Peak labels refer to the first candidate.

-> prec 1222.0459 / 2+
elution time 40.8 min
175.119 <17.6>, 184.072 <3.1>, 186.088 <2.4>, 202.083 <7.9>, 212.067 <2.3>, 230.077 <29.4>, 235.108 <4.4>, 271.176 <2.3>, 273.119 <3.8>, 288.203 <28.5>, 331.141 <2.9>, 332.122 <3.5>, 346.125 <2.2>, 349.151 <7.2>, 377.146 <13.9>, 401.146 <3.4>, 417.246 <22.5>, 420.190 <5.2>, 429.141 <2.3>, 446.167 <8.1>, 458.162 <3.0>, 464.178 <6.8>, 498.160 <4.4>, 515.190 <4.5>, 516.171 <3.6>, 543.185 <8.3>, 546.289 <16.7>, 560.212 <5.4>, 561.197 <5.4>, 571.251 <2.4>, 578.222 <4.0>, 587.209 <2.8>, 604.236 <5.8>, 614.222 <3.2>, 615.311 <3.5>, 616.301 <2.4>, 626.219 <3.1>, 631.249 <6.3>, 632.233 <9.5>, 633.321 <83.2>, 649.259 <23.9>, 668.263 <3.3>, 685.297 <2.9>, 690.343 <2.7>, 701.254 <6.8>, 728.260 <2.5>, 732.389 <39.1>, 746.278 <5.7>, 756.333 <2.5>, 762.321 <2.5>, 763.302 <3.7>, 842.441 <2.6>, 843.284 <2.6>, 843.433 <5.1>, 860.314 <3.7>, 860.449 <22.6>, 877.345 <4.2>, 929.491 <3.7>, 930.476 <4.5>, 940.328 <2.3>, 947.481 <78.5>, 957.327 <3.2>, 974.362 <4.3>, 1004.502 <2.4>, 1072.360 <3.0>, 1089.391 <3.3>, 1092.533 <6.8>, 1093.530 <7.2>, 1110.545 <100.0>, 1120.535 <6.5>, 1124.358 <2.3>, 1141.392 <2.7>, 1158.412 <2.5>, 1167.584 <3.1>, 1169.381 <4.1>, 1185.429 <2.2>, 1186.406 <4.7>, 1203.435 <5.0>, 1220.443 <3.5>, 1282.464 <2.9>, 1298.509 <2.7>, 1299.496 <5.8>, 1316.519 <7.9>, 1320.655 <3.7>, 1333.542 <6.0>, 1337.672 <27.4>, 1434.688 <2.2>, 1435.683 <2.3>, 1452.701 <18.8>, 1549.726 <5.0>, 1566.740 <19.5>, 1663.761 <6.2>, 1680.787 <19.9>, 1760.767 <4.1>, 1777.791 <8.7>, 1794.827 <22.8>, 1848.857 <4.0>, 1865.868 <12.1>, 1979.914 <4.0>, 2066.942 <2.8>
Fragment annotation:
175.12 → y1
288.20 → y2
417.25 → y3
546.29 → y4
633.32 → y5
732.39 → y6
860.45 → y7
947.48 → y8
1110.55 → y9
1337.67 → y11
1452.70 → y12
1566.74 → y13
1680.79 → y14
1794.83 → y15
1865.87 → y16
1979.91 → y17
2066.94 → y18
230.08 → b2
377.15 → b3
464.18 → b4
578.22 → b5
649.26 → b6
763.30 → b7
877.35 → b8
1333.54 → b12
271.18 → y2-NH3
615.31 → y5-H2O
842.44 → y7-H2O
1092.53 → y9-H2O
1320.66 → y11-NH3
1434.69 → y12-H2O
1435.68 → y12-NH3
1549.73 → y13-NH3
1663.76 → y14-NH3
1777.79 → y15-NH3
212.07 → b2-H2O
446.17 → b4-H2O
560.21 → b5-H2O
561.20 → b5-NH3
631.25 → b6-H2O
632.23 → b6-NH3
746.28 → b7-NH3
860.31 → b8-NH3
974.36 → b9-NH3
1089.39 → b10-NH3
1203.44 → b11-NH3
1316.52 → b12-NH3
202.08 → a2
349.15 → a3
186.09 → NA internal
235.11 → FS internal
273.12 → SNA internal
346.13 → SEE internal
420.19 → FSNA internal
458.16 → NNND internal
1093.53 → y9-H2O iso1
Top hit: GD[Carbamidomethyl]FSNANNNDNIYSQVSEELR
Estimated probability: 35%
Measured neutral mass: 2442.077 Da

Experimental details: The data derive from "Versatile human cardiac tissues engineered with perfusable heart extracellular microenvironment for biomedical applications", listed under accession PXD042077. The biological material was derived from Sus scrofa domesticus. Conditions of this sample: material: decellularized heart extracellular matrix hydrogel. Proteins were digested with trypsin. Spectra were acquired by HCD fragmentation; the instrument was Q Exactive HF.